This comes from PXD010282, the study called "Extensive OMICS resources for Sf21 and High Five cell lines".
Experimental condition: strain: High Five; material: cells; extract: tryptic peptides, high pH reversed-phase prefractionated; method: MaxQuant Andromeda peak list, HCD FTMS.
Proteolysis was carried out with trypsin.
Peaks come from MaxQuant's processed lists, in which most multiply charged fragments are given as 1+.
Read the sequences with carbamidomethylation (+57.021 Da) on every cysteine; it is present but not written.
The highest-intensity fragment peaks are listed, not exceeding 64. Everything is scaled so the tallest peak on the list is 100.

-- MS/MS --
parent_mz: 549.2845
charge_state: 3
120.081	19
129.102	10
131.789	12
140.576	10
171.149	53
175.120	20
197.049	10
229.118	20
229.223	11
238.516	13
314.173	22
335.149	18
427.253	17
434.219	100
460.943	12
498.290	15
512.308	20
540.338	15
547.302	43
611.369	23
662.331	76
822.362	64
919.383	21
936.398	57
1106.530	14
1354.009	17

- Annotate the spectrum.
  171.149 a2; 175.120 y1; 229.118 internal-DL; 314.173 b3; 335.149 y2; 427.253 b4; 434.219 y3; 540.338 b5; 547.302 y4; 611.369 b6; 662.331 y5; 822.362 y6; 919.383 y7-17; 936.398 y7; 1106.530 y9

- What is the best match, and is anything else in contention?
  VVDLLAVNCDIVCR (almost certain, 99%)